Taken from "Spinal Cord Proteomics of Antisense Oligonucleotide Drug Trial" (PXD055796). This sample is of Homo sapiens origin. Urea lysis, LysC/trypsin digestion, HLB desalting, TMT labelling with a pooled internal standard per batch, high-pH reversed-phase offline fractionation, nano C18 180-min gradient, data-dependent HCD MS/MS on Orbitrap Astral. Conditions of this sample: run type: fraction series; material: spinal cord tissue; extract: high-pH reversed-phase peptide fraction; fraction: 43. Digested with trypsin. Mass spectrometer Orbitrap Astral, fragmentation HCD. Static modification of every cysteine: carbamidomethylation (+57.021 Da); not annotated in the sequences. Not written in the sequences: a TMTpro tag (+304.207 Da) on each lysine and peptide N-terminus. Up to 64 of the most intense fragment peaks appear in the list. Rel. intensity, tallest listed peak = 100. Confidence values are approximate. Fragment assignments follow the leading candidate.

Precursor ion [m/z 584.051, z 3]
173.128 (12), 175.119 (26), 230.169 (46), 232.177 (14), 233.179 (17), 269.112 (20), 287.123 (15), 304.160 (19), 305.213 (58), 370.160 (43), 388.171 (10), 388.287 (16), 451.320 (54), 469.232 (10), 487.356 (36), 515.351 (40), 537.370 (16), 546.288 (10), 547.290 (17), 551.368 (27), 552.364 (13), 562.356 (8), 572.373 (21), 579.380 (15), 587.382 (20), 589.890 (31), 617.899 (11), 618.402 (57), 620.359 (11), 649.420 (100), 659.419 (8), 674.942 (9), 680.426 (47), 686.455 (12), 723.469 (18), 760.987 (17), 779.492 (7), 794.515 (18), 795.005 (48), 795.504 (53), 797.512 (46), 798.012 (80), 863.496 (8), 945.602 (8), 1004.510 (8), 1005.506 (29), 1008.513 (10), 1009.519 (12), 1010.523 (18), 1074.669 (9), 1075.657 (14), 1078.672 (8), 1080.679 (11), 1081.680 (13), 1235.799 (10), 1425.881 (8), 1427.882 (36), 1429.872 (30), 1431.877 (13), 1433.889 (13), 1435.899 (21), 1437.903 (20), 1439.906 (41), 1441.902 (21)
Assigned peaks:
| m/z | ion |
|---|---|
| 451.320 | y1 |
| 552.364 | y2 |
| 649.420 | y3 |
| 589.890 | y5++ |
| 1235.799 | y6 |
| 618.402 | y6++ |
| 674.942 | y7++ |
| 515.351 | b2 |
| 572.373 | b3 |
| 551.368 | b5++ |
| 487.356 | a2 |
| 587.382 | internal GPK |
| 305.213 | cleaved tag |
Leading candidate: PIGPKPTK
Chance of being right: 99%
Modifications: only the fixed ones | Formula: C63[13C]21H143N13[15N]6O19 | Calculated monoisotopic mass: 1749.1334 Da | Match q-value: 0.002 | Protein's organism: Homo sapiens | Measured neutral mass: 1749.131 Da | Order not fixed by the main ion series: P4-K5